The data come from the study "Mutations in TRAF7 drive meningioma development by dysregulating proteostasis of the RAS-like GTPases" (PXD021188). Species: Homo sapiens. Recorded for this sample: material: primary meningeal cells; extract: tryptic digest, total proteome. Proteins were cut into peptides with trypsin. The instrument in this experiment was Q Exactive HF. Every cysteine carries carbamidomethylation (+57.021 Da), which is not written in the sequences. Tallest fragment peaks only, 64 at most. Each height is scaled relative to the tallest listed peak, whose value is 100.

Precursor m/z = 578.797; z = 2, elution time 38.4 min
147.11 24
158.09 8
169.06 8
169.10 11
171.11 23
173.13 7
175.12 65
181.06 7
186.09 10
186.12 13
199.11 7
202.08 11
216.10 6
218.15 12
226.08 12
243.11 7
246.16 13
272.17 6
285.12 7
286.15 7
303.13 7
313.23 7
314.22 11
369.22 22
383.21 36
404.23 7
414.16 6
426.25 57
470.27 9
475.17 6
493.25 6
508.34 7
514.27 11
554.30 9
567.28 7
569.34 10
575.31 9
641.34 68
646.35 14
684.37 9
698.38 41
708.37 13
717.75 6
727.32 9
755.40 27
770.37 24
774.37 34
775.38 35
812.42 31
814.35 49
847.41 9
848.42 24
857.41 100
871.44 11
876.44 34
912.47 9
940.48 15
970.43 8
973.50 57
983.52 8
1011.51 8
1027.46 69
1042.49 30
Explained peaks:
y1	175.12
y2	272.17
y3	369.22
y4	426.25
y5	554.30
y6	641.34
y7	770.37
y8	857.41
y10	1042.49
b2	171.11
y1-NH3	158.09
Sequence: LGQSESQGPPR via the M+1 peak
Confidence: strong
Next best: none
PTMs: none
Calculated mass: 1154.5680 Da
Share of listed intensity explained: 33%
Bonds covered: 10 of 10
Stretches of unproven order: none
Likely co-fragmented peptide: ERYPLDHAR [z=2] - y2 246.16, b2 286.15, y3 383.21, y6 708.37, b6 774.37, y7 871.44